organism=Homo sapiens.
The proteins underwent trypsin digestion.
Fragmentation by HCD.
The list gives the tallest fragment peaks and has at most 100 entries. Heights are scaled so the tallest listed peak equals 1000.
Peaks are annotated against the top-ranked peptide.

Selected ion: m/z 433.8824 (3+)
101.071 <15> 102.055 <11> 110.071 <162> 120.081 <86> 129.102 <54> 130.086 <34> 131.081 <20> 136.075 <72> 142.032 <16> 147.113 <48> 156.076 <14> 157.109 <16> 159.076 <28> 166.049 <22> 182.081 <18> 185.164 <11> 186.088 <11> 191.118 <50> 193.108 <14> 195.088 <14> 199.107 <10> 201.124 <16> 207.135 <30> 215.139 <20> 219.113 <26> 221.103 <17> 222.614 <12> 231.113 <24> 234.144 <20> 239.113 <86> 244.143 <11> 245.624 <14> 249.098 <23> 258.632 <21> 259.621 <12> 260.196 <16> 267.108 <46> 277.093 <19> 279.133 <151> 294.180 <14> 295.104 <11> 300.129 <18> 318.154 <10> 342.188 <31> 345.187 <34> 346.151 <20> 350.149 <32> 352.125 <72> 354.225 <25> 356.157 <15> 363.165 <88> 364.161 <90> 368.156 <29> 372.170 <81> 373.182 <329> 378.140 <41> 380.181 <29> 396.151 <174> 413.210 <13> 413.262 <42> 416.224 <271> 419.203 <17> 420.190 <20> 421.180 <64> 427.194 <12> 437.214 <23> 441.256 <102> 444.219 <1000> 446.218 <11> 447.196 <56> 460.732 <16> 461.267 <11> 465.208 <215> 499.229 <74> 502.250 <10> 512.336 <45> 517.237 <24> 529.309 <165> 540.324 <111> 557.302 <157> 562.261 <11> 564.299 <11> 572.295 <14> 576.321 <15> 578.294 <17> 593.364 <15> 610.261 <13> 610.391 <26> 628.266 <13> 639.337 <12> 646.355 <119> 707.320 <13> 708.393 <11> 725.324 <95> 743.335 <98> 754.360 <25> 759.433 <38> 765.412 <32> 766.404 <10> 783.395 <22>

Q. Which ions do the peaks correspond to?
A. 182.081 is y1; 279.133 is y2; 380.181 is y3; 517.237 is y4; 743.335 is y6; 372.170 is y6++; 244.143 is b2; 373.182 is b3; 444.219 is b4; 222.614 is b4++; 557.302 is b5; 783.395 is b7; 460.732 is b8++; 499.229 is y4-H2O; 628.266 is y5-H2O; 725.324 is y6-H2O; 363.165 is y6-H2O++; 356.157 is b3-NH3; 427.194 is b4-NH3; 502.250 is b9-H2O++; 345.187 is a3; 416.224 is a4; 529.309 is a5; 199.107 is internal-TP; 221.103 is internal-HT-H2O; 239.113 is internal-HT; 249.098 is internal-EH-H2O; 267.108 is internal-EH; 346.151 is internal-PEH-H2O; 364.161 is internal-PEH; 368.156 is internal-EHT; 465.208 is internal-PEHT; 562.261 is internal-PEHTP; 102.055 is immonium E; 110.071 is immonium H; 136.075 is immonium Y

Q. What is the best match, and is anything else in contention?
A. RSEALPEHTPY (0.99)

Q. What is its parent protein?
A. Centrosomal protein of 170 kDa protein B (CEP170B, Q9Y4F5), residues 130 to 140.

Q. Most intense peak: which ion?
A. m/z: 444.219 | Ion: b4 | Description: the first 4 residues (RSEA), charge 1+

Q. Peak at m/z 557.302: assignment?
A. mz=557.302; ion=b5; description=the first 5 residues (RSEAL), charge 1+

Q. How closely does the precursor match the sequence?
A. The calculated value is m/z 433.8824, and the resulting error is -0.1 ppm.